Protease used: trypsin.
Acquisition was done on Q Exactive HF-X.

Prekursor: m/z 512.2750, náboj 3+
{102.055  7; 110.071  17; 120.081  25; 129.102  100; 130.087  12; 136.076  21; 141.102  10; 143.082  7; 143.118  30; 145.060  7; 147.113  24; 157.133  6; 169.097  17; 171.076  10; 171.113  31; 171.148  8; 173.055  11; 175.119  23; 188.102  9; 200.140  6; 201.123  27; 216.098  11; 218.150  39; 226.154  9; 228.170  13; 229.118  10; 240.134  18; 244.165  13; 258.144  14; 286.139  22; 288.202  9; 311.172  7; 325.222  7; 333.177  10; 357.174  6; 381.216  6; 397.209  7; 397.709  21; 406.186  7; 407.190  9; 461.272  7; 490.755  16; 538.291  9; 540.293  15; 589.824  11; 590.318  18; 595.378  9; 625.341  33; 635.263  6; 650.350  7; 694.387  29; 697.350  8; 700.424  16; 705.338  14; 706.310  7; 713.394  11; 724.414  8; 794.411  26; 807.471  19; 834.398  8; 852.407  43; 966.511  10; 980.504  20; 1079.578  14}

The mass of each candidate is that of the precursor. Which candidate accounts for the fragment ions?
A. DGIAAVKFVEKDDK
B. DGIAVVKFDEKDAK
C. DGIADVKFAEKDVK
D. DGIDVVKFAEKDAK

The answer is DGIAVVKFDEKDAK, option B. b and y ions matched: 6 for A, 16 for B, 6 for C and 8 for D.

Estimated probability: 0.99
Ions assigned:
  102.055 E immonium
  120.081 F immonium
  129.102 y1-H2O
  130.087 y1-NH3
  145.060 a2
  147.113 y1
  173.055 b2
  200.140 y2-H2O
  201.123 y2-NH3
  218.150 y2
  258.144 a3
  286.139 b3
  333.177 y3
  357.174 b4
  461.272 y4
  490.755 y8++
  540.293 y9++
  589.824 y10++
  590.318 y5
  625.341 y11++
  705.338 y6
  834.398 y7-H2O
  852.407 y7
  980.504 y8
  1079.578 y9